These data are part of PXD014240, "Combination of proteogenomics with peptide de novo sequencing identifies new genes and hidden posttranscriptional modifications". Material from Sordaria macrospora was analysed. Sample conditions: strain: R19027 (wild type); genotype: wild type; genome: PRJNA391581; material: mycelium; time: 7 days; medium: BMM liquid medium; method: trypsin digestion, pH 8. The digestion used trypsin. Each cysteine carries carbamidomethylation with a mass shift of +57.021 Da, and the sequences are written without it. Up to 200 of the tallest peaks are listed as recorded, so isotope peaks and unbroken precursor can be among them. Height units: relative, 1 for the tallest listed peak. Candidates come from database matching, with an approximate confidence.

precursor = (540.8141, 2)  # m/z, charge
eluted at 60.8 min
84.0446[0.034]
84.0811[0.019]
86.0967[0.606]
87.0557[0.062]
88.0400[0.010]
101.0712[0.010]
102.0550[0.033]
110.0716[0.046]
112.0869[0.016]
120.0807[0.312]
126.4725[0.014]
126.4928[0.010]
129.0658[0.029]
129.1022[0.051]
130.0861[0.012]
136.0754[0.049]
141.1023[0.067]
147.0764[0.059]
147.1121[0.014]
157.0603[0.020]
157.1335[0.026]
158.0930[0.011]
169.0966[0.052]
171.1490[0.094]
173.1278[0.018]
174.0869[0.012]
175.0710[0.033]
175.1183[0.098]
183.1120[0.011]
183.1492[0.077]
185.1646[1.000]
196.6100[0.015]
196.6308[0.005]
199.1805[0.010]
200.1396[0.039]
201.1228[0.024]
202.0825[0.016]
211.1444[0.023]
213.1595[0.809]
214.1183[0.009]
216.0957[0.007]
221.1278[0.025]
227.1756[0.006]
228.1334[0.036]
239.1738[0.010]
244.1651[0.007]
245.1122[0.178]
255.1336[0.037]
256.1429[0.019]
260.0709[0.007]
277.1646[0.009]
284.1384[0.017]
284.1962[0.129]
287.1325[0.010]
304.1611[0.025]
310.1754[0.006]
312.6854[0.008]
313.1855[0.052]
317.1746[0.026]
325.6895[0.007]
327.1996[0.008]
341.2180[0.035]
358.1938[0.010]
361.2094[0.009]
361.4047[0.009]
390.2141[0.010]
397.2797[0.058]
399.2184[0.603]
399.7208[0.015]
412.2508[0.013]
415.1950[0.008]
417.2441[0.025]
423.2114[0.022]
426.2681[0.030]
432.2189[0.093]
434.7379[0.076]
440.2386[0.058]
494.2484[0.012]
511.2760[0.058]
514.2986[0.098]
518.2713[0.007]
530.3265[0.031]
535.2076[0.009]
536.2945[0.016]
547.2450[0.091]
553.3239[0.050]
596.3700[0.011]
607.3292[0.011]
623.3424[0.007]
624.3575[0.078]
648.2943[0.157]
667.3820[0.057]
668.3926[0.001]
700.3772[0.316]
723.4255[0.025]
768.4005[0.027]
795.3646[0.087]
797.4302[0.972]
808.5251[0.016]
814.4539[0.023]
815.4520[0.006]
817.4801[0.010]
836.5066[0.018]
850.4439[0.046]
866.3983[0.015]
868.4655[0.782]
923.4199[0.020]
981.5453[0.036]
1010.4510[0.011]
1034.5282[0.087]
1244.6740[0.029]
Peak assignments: 245.1122 y2 +PE | 358.1938 y3 +L | 514.2986 y4 +R | 700.3772 y5 +W | 797.4302 y6 +P | 399.2184 y6++ | 868.4655 y7 +A | 434.7379 y7++ | 981.5453 y8 +I | 213.1595 b2 +VI | 284.1962 b3 +A | 723.4255 b6 +PWR | 836.5066 b7 +L | 390.2141 y6-H2O++ | 185.1646 a2 | 141.1023 int. AP-CO | 169.0966 int. AP | 183.1492 int. LP-CO | 211.1444 int. LP | 256.1429 int. PW-CO | 284.1384 int. PW | 440.2386 int. PWR | 511.2760 int. APWR | 553.3239 int. PWRL | 84.0446 Imm-E-H2O | 86.0967 Imm-L/I | 102.0550 Imm-E | 112.0869 Imm-R-NH3 | 399.7208 y6++ isotope
Candidate: VIAPWRLPE
Confidence: secure
Lower-ranked matches: n/a
Calculated mass: 1079.6128 Da | Mass error: +0.8 ppm | Share of listed intensity explained: 71% | Bond coverage: 7 of 8 | Protein: Argininosuccinate synthase (SMACR_05724, A0A8S9A3T6) | Residues: 146-154 | Cleavage: one end was not made by the enzyme | Order taken from the database: P8-E9